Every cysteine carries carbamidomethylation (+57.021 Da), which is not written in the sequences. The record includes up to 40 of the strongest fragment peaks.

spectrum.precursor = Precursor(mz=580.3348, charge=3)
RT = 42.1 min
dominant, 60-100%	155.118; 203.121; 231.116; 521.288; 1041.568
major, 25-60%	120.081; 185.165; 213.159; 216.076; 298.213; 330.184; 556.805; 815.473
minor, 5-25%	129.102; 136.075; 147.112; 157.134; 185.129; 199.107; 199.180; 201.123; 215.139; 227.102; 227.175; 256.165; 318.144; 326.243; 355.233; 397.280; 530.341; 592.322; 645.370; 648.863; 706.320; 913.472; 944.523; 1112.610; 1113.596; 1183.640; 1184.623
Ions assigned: 147.112: y1 | 530.341: y4 | 645.370: y5 | 815.473: y7 | 944.523: y8 | 1041.568: y9 | 521.288: y9++ | 1112.610: y10 | 556.805: y10++ | 1183.640: y11 | 592.322: y11++ | 648.863: y12++ | 231.116: b2 | 330.184: b3 | 129.102: y1-H2O | 203.121: a2 | 157.134: int. IA-CO | 185.129: int. IA | 185.165: int. VI-CO | 199.107: int. PE-CO | 199.180: int. II-CO | 213.159: int. VI | 227.102: int. PE | 227.175: int. II | 256.165: int. IAA | 298.213: int. IIA | 326.243: int. VII | 397.280: int. VIIA
Call: VMVIIAAPEGIDNLRK [0.99]
Molecular formula: C77H135N21O22S
Precursor error: +0.8 ppm
Intensity explained: 80%
Backbone bonds with an ion: 11 of 15
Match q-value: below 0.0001
Measured neutral mass: 1737.983 Da
Residues whose order the peaks leave open: V1-M2, G10-I11, N13-R15

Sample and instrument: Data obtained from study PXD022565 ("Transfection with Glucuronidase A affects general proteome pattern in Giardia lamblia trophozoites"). The sample analysed here came from Giardia duodenalis assemblage B. Sample conditions: strain: WBC6; material: trophozoites; genotype: wild type (untransfected); medium: modified TYI-S-33. Protein cleavage by trypsin. MS instrument: Q Exactive HF | fragmentation: HCD.